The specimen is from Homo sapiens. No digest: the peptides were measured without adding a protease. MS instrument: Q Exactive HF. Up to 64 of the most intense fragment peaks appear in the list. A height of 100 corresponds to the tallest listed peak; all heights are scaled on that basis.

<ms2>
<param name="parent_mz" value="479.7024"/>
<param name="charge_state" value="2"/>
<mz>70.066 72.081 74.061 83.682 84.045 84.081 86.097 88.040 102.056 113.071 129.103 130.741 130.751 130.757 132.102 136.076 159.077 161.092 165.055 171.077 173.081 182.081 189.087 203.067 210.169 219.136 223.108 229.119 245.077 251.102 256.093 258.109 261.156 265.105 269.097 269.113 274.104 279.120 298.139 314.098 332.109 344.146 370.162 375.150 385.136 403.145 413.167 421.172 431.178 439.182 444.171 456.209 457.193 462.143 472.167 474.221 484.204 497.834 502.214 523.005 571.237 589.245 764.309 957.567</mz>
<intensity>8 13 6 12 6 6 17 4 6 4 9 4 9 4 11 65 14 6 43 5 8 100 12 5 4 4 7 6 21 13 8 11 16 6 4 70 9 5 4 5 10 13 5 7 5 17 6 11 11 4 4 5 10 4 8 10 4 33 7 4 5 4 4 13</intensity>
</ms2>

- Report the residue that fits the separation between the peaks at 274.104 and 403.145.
  Delta = 129.041; match: glutamate (E) (residue mass 129.043).

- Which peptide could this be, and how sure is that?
  ASDEVSTSY
P(correct): 0.99
Close rivals: -

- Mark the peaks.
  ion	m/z
y1	182.081
y2	269.113
y3	370.162
y4	457.193
b2	159.077
b3	274.104
b4	403.145
b5	502.214
b6	589.245
y2-H2O	251.102
y4-H2O	439.182
b3-H2O	256.093
b4-H2O	385.136
b5-H2O	484.204
b6-H2O	571.237
a4	375.150
a5	474.221
internal-ST-CO	161.092
internal-ST-H2O	171.077
internal-ST	189.087
internal-SD	203.067
internal-EV	229.119
internal-DE	245.077
internal-SDE-H2O	314.098
internal-SDE	332.109
internal-DEV	344.146
internal-SDEV	431.178
imm(V)	72.081
imm(T)	74.061
imm(E-H2O)	84.045
imm(D)	88.040
imm(E)	102.056
imm(Y)	136.076

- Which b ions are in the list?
  b2, b3, b4, b5 and b6.